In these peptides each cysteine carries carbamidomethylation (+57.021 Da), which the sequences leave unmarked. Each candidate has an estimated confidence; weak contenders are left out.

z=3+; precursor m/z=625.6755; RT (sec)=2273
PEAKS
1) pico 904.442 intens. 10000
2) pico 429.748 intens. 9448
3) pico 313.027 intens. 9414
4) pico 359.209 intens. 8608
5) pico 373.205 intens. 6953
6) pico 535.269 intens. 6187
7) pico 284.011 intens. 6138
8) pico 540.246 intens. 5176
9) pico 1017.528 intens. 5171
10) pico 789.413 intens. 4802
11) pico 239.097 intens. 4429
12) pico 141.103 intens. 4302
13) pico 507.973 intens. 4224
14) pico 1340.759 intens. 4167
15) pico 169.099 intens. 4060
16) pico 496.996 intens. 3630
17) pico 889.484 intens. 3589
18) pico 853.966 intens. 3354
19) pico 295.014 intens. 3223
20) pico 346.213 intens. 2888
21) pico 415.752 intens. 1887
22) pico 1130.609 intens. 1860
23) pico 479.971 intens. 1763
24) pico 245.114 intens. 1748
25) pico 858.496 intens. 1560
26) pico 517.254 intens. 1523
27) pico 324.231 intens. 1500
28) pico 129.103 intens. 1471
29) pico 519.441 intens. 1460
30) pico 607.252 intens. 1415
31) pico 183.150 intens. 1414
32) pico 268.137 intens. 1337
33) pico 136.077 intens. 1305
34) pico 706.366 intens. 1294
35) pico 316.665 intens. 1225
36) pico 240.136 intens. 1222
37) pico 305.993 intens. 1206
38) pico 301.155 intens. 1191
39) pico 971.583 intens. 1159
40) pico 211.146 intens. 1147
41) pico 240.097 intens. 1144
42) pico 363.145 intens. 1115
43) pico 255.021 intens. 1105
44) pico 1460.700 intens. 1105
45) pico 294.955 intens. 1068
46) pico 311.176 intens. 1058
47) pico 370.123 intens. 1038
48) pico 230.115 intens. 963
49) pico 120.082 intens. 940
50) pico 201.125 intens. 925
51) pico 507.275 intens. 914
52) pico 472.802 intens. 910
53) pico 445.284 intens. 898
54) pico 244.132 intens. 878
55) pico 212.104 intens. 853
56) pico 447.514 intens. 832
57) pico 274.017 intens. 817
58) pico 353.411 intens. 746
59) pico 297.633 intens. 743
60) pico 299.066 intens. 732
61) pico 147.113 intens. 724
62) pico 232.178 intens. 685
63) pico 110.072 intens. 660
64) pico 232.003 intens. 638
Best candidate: PAAASHPLLLN(deam)GDATVAQK [near certain]
Mods: deamidation on N11
Molecular formula: C82H135N23O27
Calculated monoisotopic mass: 1873.9898 Da
Error: +7.9 ppm
Share of listed intensity explained: 55%
Bonds covered: 13 of 18
Source protein: Interferon-induced GTP-binding protein Mx1 (MX1, P20591)
Observed mass: 1874.005 Da
Peak labels: 147.113 y1 | 346.213 y3 | 445.284 y4 | 789.413 y8 | 904.442 y9 | 1017.528 y10 | 1130.609 y11 | 1340.759 y13 | 853.966 y17++ | 889.484 y18++ | 169.099 b2 | 240.136 b3 | 311.176 b4 | 535.269 b6 | 268.137 b6++ | 316.665 b7++ | 373.205 b8++ | 858.496 b9 | 429.748 b9++ | 971.583 b10 | 129.103 y1-H2O | 517.254 b6-H2O | 141.103 a2 | 507.275 a6 | 183.150 int. PL-CO | 201.125 int. TV | 211.146 int. PL | 212.104 int. AAS-H2O | 230.115 int. AAS | 301.155 int. AAAS | 324.231 int. PLL | 110.072 immonium H

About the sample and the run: The sample was prepared from Homo sapiens. The method of fragmentation was HCD.